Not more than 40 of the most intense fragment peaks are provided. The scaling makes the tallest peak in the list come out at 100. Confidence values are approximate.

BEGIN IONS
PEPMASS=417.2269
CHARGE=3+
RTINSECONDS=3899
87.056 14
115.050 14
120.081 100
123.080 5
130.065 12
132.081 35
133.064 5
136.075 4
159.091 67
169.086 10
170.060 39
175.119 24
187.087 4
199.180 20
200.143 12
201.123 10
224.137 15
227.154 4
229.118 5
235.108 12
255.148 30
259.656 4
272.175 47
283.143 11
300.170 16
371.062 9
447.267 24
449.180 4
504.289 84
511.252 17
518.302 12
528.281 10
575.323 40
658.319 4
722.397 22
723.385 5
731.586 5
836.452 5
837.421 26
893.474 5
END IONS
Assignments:
- 175.119: y1 +R
- 504.289: y3 +SK[GG]
- 575.323: y4 +A
- 722.397: y5 +F
- 837.421: y6 +D
- 300.170: b2 +WL
- 528.281: b4 +LD
- 272.175: a2
- 201.123: LD-CO internal
- 229.118: LD internal
- 120.081: immonium F
- 159.091: immonium W
Call: WLLDFASK[GG]R [0.99]
Modified residues: a diglycine remnant of ubiquitin on K8
Calculated monoisotopic mass: 1248.6615 Da
Precursor mass error: -2.1 ppm
Share of listed intensity explained: 57%
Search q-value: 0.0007
Protein's organism: Mus musculus
Observed mass: 1248.659 Da

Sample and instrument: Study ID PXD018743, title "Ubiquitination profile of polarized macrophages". Species: Mus musculus. Sample details: material: macrophages; treatment: vehicle (PBS); extract: K-ε-GG ubiquitin remnant peptide enrichment. Proteins were proteolysed with trypsin. Setup: Q Exactive, HCD.